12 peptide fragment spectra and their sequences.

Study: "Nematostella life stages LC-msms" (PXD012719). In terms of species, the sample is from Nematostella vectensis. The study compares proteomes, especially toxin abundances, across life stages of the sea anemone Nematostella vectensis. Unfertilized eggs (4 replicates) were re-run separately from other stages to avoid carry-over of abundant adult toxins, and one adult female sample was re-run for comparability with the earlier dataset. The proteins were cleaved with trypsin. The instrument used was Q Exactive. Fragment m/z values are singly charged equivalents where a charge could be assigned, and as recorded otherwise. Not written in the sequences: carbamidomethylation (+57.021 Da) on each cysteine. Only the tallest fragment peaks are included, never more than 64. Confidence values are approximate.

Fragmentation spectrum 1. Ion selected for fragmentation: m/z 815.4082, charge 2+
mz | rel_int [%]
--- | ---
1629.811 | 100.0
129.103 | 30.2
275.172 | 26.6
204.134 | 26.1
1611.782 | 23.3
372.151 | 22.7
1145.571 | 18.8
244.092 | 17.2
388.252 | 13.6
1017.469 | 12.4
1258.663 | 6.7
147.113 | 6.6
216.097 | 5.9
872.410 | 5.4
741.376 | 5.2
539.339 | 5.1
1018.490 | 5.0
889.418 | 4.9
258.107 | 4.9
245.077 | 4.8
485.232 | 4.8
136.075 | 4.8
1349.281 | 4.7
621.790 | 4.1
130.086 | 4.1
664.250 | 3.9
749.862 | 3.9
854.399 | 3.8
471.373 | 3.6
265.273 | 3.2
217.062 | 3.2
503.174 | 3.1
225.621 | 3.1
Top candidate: NEQLKQENEELAGK
Confidence: confident
Intensity explained: 82% | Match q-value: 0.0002 | Observed mass: 1628.802 Da
Assigned peaks:
ion	m/z
y1-H2O	129.103
y1-NH3	130.086
y1	147.113
y2	204.134
a2	216.097
b2	244.092
int EQ	258.107
y3	275.172
b3	372.151
y4	388.252
b4	485.232
b10++	621.790
b6	741.376
y13-NH3++	749.862
y8-NH3	872.410
y8	889.418
y9	1017.469
y10	1145.571
y11	1258.663
precursor	1629.811

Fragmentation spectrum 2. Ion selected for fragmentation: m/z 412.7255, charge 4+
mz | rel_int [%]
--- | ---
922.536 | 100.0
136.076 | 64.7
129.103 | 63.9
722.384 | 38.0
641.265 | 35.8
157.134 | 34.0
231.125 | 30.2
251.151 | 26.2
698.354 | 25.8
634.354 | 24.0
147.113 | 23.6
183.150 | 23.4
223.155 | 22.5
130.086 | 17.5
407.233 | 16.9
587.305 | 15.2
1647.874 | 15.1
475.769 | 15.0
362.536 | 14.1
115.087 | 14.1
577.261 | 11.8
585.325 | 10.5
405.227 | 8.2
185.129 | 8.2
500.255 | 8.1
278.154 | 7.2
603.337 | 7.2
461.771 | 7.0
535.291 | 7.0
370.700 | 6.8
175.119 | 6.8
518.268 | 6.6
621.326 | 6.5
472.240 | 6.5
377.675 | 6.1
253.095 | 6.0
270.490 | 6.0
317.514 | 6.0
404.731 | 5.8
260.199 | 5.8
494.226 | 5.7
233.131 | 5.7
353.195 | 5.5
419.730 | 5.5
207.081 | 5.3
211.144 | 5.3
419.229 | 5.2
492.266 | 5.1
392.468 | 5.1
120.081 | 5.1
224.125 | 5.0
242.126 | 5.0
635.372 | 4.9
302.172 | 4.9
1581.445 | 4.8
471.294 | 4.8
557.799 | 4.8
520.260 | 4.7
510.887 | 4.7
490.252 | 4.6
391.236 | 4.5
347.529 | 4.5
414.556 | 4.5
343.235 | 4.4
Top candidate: HLSHKHPLYQM[+15.9949]LK
Confidence: confident
Intensity explained: 51% | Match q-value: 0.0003 | Observed mass: 1646.873 Da
Assigned peaks:
ion	m/z
y1-H2O	129.103
y1-NH3	130.086
imm(Y)	136.076
y1	147.113
a2	223.155
b2	251.151
y2	260.199
b5++	302.172
b8+++	317.514
y3-CH4SO	343.235
int SHK	353.195
b6++	370.700
y3	407.233
b10+++	414.556
b7++	419.229
b7++ 13C	419.730
y4-CH4SO	471.294
b8++	475.769
int SHKH	490.252
y4-NH3	518.268
y4	535.291
b5-H2O	585.325
b5	603.337
b10++	621.326
y5-CH4SO	634.354
y5	698.354
b6-H2O	722.384
precursor	1647.874

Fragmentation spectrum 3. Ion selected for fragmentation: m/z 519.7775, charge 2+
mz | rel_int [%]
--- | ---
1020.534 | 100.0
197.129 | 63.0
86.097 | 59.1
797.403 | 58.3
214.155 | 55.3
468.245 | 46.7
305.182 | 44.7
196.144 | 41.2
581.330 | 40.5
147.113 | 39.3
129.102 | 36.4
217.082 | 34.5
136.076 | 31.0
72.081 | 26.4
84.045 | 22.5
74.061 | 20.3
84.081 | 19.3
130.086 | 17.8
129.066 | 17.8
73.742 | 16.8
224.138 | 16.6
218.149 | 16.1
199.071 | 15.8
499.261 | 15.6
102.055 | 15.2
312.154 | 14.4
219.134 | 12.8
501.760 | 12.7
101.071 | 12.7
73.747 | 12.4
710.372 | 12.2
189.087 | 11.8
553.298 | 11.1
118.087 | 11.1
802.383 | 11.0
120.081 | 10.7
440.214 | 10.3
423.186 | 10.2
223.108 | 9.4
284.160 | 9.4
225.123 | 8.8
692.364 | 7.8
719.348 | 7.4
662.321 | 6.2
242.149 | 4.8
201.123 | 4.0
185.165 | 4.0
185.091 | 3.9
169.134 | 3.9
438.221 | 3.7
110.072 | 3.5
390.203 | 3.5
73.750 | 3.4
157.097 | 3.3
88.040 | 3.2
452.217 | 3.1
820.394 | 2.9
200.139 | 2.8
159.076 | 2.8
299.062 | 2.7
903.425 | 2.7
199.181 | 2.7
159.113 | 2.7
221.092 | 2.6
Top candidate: QISEIYSAK
Confidence: confident
Intensity explained: 59% | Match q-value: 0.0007 | Observed mass: 1037.540 Da
Assigned peaks:
ion	m/z
imm(E-H2O)	84.045
imm(K-NH3)	84.081
imm(L/I)	86.097
a1	101.071
imm(E)	102.055
y1-H2O	129.102
y1-NH3	130.086
imm(Y)	136.076
y1	147.113
int SA	159.076
int SE-CO	189.087
int SE-H2O	199.071
y2-H2O	200.139
y2-NH3	201.123
a2	214.155
int SE	217.082
y2	218.149
b2-H2O	224.138
b2-NH3	225.123
b2	242.149
y3	305.182
b3-NH3	312.154
y7-H2O++	390.203
b4-H2O	440.214
y4	468.245
b5-H2O	553.298
y5	581.330
y6-H2O	692.364
y6	710.372
y7	797.403

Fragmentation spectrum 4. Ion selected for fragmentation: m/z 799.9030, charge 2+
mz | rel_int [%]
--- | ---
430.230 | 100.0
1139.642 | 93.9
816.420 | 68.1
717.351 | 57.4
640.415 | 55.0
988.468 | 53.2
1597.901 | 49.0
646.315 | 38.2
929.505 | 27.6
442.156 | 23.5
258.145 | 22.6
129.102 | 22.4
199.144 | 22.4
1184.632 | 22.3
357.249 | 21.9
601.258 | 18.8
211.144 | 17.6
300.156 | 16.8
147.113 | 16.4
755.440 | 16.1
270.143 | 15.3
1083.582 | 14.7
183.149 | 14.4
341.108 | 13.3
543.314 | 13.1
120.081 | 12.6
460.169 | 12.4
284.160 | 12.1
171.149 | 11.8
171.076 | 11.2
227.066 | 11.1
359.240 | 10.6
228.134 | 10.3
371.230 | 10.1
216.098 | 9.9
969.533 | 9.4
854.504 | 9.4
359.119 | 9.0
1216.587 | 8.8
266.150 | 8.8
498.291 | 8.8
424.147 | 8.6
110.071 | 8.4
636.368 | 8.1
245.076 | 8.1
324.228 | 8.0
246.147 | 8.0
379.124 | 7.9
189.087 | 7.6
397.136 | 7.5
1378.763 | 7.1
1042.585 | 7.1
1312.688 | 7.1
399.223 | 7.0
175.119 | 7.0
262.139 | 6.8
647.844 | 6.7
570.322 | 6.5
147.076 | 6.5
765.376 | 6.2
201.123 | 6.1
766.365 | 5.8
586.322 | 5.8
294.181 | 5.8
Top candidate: EDNTPLIVAGGGGGVDK
Confidence: confident
Intensity explained: 39% | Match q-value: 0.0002 | Observed mass: 1597.791 Da
Assigned peaks:
ion	m/z
y1-H2O	129.102
y1	147.113
b2-H2O	227.066
int VAG	228.134
b2	245.076
y2	262.139
int PLI	324.228
b3-H2O	341.108
b3	359.119
b4-H2O	442.156
b4	460.169
y13++	570.322
y8	646.315
y9	717.351
b7-H2O	765.376
b7-NH3	766.365
y10	816.420
y11	929.505
y12	1042.585
y13	1139.642

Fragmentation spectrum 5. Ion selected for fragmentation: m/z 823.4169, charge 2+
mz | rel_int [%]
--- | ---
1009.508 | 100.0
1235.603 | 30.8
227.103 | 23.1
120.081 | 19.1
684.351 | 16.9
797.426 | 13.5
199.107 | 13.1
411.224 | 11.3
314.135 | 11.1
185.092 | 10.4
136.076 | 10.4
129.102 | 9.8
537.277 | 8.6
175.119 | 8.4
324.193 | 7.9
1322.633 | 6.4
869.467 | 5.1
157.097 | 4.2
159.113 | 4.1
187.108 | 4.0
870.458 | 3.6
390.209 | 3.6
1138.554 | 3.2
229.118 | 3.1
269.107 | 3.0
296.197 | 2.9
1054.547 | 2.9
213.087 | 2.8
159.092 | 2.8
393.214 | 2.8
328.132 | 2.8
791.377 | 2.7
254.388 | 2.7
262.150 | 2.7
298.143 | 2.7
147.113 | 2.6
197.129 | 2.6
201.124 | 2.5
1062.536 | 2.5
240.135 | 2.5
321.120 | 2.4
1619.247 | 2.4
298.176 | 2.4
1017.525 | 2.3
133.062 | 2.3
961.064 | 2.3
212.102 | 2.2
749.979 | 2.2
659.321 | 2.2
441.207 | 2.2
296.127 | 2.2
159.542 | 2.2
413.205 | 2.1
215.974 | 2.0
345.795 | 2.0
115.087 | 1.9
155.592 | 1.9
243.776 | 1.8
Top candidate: [-17.0265]-QLVSPEPDIFFQSR
Confidence: confident
Intensity explained: 78% | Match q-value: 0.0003 | Observed mass: 1644.819 Da
Assigned peaks:
ion	m/z
imm(F)	120.081
int SP-CO	157.097
int VS-CO	159.113
y1	175.119
int SP	185.092
int VS	187.108
a2	197.129
int PE-CO	199.107
int DI-CO	201.124
int PD	213.087
int PE	227.103
int DI	229.118
y2	262.150
a3	296.197
int SPE	314.135
b3	324.193
y3	390.209
b4-H2O	393.214
b4	411.224
int VSPE	413.205
y4	537.277
y5	684.351
y6	797.426
y8	1009.508
y9	1138.554
y10	1235.603
y11	1322.633

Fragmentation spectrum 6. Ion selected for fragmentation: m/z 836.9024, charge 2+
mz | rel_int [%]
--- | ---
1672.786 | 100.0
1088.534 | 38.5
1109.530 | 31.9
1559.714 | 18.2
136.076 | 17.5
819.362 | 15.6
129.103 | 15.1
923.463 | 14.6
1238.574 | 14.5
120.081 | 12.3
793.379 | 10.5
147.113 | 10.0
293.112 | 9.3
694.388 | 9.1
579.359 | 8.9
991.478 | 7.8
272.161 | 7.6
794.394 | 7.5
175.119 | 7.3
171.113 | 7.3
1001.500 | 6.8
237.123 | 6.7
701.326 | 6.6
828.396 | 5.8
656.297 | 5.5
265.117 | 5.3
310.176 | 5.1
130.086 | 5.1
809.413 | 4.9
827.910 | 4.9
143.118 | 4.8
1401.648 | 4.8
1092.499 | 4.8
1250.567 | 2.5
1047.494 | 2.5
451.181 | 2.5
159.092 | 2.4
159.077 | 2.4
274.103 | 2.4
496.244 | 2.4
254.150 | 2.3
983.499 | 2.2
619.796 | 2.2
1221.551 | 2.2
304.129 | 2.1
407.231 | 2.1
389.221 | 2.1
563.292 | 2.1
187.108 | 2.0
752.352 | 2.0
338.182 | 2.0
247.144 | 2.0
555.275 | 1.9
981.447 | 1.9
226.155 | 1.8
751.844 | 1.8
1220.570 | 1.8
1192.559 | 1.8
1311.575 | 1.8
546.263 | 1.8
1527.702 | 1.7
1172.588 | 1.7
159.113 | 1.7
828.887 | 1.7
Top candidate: IGTYEWNDDRLYK
Confidence: confident
Intensity explained: 50% | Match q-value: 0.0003 | Observed mass: 1671.790 Da
Assigned peaks:
ion	m/z
y1-H2O	129.103
y1-NH3	130.086
imm(Y)	136.076
a2	143.118
y1	147.113
int GT	159.077
imm(W)	159.092
b2	171.113
int TY-CO	237.123
b3-H2O	254.150
int TY	265.117
b3	272.161
int YE	293.112
y2	310.176
int GTYE	451.181
b5-H2O	546.263
y8++	555.275
y4	579.359
y9++	619.796
y5	694.388
y10++	701.326
y11++	751.844
y11++ 13C	752.352
y6	809.413
precursor-H2O++	827.910
precursor-NH3++	828.396
y7	923.463
y8-NH3	1092.499
y8	1109.530
y9-H2O	1220.570
y9-NH3	1221.551
y9	1238.574
b10	1250.567
y10	1401.648
y12	1559.714

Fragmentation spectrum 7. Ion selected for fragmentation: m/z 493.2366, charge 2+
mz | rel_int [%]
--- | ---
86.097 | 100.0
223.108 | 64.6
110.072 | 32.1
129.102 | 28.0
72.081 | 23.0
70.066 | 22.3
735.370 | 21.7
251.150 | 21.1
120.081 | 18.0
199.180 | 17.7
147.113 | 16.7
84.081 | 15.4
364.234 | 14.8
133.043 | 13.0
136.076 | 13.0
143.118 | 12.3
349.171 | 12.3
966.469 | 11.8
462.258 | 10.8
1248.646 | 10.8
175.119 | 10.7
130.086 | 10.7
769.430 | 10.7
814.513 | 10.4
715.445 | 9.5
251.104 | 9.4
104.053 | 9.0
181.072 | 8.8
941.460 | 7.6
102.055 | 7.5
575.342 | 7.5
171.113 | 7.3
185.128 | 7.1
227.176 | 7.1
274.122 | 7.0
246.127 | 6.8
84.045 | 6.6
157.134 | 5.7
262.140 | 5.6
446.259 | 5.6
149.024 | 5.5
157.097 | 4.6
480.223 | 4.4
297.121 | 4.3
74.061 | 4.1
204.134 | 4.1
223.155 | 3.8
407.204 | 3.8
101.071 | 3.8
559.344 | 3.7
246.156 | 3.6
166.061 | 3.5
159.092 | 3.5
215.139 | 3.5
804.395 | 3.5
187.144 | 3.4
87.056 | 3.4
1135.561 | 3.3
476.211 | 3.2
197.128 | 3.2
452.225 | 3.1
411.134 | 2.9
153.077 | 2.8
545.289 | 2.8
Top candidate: SYCILSDK
Confidence: confident
Intensity explained: 46% | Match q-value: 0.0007 | Observed mass: 984.459 Da
Assigned peaks:
ion	m/z
imm(K-NH3)	84.081
imm(L/I)	86.097
y1-H2O	129.102
y1-NH3	130.086
imm(C(cam))	133.043
imm(Y)	136.076
y1	147.113
a2	223.108
b2	251.104
y2	262.140
y3	349.171
b3	411.134
y4	462.258
y5	575.342
y6	735.370

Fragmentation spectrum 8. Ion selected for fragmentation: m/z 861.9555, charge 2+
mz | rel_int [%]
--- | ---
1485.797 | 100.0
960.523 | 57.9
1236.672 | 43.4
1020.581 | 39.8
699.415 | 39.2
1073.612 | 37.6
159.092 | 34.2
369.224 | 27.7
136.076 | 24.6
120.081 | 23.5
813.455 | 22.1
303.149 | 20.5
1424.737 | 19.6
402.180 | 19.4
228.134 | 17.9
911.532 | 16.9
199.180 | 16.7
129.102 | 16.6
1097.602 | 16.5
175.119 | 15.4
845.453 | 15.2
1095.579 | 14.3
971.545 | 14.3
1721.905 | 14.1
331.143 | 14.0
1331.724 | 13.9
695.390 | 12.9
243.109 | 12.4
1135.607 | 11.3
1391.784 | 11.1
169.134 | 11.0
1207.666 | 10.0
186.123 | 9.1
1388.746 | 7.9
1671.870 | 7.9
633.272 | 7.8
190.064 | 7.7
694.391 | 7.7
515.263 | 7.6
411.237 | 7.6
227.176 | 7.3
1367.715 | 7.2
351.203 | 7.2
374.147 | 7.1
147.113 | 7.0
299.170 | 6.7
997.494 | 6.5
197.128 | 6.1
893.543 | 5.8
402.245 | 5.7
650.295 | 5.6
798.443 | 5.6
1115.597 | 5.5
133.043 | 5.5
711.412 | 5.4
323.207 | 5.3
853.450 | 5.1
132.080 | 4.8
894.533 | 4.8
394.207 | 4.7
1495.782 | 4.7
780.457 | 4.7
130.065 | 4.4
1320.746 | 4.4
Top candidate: INAGMYIFNPSILNR
Confidence: confident
Intensity explained: 37% | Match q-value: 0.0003 | Observed mass: 1721.896 Da
Assigned peaks:
ion	m/z
imm(F)	120.081
imm(Y)	136.076
y1	175.119
b2	228.134
int NAG	243.109
b3	299.170
int NAGM	374.147
y3	402.245
b6-NH3	633.272
b6	650.295
y6	699.415
y7	813.455
y8	960.523
y9	1073.612
y10	1236.672
y11	1367.715
y12	1424.737
y13	1495.782

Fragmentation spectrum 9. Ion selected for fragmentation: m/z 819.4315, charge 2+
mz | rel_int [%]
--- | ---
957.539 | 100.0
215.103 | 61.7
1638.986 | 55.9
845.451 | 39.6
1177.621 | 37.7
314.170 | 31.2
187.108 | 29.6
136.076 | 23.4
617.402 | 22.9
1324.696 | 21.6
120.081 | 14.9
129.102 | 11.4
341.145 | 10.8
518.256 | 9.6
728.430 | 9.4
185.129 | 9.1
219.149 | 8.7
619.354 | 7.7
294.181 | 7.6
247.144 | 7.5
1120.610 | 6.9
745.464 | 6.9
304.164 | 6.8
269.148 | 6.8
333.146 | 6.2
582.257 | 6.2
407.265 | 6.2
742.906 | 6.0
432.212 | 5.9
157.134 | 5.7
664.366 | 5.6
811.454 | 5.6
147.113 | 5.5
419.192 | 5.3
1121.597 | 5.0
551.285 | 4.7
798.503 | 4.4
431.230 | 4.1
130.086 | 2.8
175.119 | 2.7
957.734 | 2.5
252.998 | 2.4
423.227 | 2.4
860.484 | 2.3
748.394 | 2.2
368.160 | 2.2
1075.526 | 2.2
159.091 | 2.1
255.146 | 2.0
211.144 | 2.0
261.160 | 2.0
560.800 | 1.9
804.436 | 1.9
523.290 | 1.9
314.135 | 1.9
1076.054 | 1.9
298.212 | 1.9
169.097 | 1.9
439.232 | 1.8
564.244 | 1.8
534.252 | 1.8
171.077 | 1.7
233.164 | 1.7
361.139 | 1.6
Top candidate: DVVFGYPDQPILFK
Confidence: confident
Intensity explained: 69% | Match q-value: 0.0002 | Observed mass: 1636.848 Da
Assigned peaks:
ion	m/z
imm(F)	120.081
y1-H2O	129.102
y1-NH3	130.086
imm(Y)	136.076
y1	147.113
a2	187.108
int PI	211.144
b2	215.103
int VF-CO	219.149
int LF-CO	233.164
int VF	247.144
int LF	261.160
y2	294.181
int VFG	304.164
b3	314.170
int PDQ	341.145
int FGY	368.160
y3	407.265
b5	518.256
int PDQPI	551.285
y9++	560.800
y5	617.402
int PDQPIL	664.366
y6-NH3	728.430
y6	745.464
y7	860.484
y8	957.539
y9	1120.610
y10	1177.621
y11	1324.696

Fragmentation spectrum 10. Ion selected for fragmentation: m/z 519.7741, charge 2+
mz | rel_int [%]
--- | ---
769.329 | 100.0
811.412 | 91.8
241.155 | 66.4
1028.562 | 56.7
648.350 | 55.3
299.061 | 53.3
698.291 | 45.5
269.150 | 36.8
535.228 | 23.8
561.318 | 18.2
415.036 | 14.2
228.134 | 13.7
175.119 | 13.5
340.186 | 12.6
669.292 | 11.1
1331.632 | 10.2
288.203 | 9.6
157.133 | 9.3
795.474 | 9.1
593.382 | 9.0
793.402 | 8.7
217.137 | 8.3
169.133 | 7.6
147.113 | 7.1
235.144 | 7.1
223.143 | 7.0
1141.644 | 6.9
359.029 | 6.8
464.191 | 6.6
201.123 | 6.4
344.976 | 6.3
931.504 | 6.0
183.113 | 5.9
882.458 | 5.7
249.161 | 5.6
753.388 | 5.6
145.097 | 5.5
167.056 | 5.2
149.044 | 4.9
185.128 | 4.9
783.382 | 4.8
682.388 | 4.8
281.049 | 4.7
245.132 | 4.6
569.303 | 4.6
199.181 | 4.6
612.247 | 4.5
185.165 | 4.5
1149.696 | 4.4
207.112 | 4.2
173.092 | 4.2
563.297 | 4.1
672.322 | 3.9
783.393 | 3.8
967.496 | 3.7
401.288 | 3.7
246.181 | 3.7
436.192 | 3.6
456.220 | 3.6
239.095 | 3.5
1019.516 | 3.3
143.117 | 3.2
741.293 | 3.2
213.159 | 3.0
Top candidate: AGVYSCILR
Confidence: confident
Intensity explained: 25% | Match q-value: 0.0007 | Observed mass: 1037.534 Da
Assigned peaks:
ion	m/z
y1	175.119
b3	228.134
y2	288.203
y3	401.288
y4	561.318
y5	648.350
y6-H2O	793.402
y6	811.412
y8	967.496

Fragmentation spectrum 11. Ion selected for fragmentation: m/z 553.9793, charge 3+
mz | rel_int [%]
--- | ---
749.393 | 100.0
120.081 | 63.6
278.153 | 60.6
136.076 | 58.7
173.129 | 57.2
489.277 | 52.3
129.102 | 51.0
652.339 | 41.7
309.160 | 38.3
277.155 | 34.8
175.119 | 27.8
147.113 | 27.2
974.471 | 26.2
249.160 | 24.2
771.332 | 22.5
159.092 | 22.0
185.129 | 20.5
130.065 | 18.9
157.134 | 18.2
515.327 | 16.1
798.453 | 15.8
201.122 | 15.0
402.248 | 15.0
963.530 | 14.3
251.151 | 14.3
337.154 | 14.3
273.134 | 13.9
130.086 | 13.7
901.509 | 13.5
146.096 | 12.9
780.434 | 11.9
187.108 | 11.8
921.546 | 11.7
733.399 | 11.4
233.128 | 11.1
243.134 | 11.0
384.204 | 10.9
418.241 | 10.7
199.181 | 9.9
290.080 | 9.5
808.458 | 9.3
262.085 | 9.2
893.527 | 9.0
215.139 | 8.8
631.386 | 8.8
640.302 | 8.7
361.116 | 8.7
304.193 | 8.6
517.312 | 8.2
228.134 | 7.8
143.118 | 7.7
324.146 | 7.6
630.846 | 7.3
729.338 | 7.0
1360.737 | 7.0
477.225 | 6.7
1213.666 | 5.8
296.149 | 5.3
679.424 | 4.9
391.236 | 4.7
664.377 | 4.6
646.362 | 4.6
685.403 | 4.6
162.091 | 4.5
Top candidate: SLFVHLTLPYSVQR
Confidence: confident
Intensity explained: 45% | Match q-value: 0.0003 | Observed mass: 1658.916 Da
Assigned peaks:
ion	m/z
imm(F)	120.081
imm(Y)	136.076
a2	173.129
y1	175.119
int SV	187.108
b2	201.122
int LT	215.139
int VQ	228.134
int HL	251.151
int FVH	384.204
y3	402.248
y4	489.277
y5	652.339
y6	749.393
b7-H2O	780.434
b7	798.453
b8-H2O	893.527
y8	963.530
y10	1213.666

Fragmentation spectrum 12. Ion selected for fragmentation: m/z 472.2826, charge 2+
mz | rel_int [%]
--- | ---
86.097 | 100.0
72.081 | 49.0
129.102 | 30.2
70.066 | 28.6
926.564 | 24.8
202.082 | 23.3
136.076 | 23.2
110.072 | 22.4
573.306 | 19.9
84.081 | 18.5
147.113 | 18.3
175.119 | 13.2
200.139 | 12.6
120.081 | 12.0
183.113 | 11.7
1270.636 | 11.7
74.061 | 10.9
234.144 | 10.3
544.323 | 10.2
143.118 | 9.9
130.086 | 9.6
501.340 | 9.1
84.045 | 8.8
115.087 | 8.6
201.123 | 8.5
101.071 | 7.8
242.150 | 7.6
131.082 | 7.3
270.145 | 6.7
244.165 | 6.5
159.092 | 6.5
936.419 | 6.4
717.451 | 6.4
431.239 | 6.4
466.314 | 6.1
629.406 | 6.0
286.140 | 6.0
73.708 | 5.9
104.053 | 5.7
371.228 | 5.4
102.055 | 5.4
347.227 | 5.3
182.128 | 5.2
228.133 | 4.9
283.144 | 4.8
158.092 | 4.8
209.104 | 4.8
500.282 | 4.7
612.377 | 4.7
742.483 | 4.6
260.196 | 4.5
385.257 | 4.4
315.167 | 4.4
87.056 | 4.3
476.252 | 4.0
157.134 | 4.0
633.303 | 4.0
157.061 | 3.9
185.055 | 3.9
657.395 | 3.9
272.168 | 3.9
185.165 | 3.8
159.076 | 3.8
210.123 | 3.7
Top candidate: SNIQIQIK
Confidence: confident
Intensity explained: 36% | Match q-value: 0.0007 | Observed mass: 942.551 Da
Assigned peaks:
ion	m/z
imm(Q-NH3)	84.045
imm(K-NH3)	84.081
imm(L/I)	86.097
imm(N)	87.056
imm(Q)	101.071
y1-H2O	129.102
y1-NH3	130.086
y1	147.113
b2-NH3	185.055
b2	202.082
y2	260.196
b3	315.167
y3-NH3	371.228
y4	501.340
y5-NH3	612.377
y6	742.483